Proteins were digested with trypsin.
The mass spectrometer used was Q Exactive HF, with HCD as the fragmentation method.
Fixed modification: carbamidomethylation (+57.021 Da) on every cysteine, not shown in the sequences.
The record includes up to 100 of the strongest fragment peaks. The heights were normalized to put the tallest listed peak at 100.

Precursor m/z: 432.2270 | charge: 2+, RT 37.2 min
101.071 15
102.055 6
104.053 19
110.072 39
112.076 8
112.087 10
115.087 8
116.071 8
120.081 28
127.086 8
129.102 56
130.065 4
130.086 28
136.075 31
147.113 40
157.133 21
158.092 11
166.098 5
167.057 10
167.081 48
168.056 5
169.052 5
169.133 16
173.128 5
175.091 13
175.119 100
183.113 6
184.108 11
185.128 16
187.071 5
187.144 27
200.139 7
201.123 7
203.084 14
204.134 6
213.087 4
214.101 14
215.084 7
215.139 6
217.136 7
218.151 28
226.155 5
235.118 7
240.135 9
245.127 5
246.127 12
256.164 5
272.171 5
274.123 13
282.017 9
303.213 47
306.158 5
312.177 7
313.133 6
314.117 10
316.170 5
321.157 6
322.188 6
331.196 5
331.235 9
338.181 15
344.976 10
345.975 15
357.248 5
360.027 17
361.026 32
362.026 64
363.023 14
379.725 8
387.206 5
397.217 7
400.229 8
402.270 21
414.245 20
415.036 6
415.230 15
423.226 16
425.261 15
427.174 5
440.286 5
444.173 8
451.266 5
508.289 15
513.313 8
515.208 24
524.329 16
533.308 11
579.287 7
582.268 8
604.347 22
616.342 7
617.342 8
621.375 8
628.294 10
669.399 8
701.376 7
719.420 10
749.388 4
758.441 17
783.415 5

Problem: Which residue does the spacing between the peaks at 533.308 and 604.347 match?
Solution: Measured gap 71.039 versus residue mass 71.037: a match to alanine (A).

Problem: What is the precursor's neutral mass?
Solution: That works out to 862.439 Da: (m/z − 1.00728) × 2.

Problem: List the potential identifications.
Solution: QMAMALAK
Probability: 0.99

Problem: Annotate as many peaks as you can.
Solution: y1 = 147.113 | y2 = 218.151 | y3 = 331.235 | y4 = 402.270 | y5 = 533.308 | y6 = 604.347 | y1-H2O = 129.102 | y1-NH3 = 130.086 | y2-H2O = 200.139 | y2-NH3 = 201.123 | b3-H2O = 313.133 | b3-NH3 = 314.117 | b4-H2O = 444.173 | b5-H2O = 515.208 | b6-H2O = 628.294 | a1 = 101.071 | precursor-H2O^2 = 423.226 | immonium M = 104.053